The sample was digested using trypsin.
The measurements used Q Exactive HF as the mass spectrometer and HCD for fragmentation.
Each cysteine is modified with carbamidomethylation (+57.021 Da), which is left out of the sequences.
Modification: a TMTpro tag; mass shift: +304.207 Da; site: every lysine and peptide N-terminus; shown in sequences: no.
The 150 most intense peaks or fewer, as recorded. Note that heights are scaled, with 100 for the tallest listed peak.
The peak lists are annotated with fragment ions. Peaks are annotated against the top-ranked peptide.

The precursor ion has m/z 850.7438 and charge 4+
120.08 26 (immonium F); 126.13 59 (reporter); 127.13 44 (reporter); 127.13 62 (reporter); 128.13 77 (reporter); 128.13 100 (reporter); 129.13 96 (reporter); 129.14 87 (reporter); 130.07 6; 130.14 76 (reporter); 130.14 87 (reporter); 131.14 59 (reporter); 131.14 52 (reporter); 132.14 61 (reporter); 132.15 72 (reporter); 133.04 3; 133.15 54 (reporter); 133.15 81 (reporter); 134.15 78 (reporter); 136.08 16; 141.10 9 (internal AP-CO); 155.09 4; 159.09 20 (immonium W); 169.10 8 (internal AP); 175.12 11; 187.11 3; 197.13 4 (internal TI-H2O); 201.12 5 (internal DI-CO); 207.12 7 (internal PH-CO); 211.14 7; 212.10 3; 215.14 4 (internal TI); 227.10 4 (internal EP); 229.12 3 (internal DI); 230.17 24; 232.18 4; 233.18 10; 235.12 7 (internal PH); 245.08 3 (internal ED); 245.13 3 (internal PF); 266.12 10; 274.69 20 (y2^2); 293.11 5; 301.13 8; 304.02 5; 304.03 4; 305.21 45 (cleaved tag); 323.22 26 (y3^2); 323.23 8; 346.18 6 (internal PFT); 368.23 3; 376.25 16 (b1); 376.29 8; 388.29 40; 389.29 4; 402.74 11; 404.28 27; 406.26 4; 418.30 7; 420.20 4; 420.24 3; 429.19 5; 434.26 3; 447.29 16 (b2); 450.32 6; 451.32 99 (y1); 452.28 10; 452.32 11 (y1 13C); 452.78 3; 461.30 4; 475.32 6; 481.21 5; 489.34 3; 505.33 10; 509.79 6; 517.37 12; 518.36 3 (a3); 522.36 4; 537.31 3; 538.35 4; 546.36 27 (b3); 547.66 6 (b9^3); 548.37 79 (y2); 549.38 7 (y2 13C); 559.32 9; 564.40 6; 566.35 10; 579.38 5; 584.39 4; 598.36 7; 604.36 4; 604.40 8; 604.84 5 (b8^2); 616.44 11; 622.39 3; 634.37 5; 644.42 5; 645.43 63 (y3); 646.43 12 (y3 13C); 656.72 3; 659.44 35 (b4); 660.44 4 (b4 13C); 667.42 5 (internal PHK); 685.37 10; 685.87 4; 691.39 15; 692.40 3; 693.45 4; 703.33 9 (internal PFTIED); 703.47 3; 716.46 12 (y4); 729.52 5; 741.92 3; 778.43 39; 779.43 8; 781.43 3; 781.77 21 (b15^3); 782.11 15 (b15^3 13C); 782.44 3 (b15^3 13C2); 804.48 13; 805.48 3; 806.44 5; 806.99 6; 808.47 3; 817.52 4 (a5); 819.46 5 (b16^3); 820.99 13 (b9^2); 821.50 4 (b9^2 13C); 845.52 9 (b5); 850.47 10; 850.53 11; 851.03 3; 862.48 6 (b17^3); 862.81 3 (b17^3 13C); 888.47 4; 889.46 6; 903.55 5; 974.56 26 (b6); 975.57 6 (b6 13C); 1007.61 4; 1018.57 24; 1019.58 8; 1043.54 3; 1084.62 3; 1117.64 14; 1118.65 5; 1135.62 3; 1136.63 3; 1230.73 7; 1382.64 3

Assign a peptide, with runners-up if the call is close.
1) AAVLWEPHKPFTIEDIEVAPPK, 0.99